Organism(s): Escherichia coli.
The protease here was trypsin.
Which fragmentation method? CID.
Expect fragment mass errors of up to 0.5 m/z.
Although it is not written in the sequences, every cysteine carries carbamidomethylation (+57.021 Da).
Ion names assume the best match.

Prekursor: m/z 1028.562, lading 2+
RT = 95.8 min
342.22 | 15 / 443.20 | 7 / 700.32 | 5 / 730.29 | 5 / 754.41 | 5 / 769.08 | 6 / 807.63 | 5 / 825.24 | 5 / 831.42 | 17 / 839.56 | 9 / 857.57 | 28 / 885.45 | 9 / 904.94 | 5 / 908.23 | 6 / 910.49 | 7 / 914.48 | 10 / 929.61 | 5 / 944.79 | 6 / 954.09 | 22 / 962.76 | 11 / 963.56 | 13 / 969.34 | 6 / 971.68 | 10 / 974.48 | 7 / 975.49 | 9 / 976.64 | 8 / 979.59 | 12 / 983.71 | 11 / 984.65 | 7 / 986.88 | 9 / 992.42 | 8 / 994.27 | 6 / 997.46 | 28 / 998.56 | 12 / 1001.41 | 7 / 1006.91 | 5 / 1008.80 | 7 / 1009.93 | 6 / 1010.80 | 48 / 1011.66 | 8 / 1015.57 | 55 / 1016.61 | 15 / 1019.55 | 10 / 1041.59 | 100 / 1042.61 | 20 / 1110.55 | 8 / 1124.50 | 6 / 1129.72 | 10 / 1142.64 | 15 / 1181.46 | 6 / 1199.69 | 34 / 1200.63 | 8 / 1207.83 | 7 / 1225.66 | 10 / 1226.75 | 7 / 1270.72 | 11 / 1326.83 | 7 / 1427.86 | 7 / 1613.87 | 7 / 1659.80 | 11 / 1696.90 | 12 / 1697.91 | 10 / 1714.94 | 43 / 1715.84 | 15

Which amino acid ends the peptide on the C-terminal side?
Residue: leucine or isoleucine (L/I).

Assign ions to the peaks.
1041.59 -> y_10, 1015.57 -> b_11, 1714.94 -> b_18, 1199.69 -> y_12, 997.46 -> b_11-H2O, 857.57 -> b_9, 1042.61 -> y_10+i, 831.42 -> y_8, 342.22 -> y_3, 1715.84 -> b_18+i, 1142.64 -> y_11, 1016.61 -> b_11+i, 1696.90 -> b_18-H2O, 1270.72 -> y_13, 1659.80 -> y_17, 1225.66 -> b_13, 1019.55 -> p-H2O^2, 914.48 -> b_10, 839.56 -> b_9-H2O, 1200.63 -> y_12+i, 1427.86 -> b_15, 1326.83 -> b_14, 443.20 -> y_4, 1226.75 -> b_13+i, 1613.87 -> b_17, 1124.50 -> y_11-H2O, 730.29 -> y_7

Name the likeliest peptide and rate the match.
LAIVSTSNAGTPLTTDATPLL
Chance of being right: 0.99

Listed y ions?
y3, y4, y7, y8, y10, y11, y12, y13 and y17.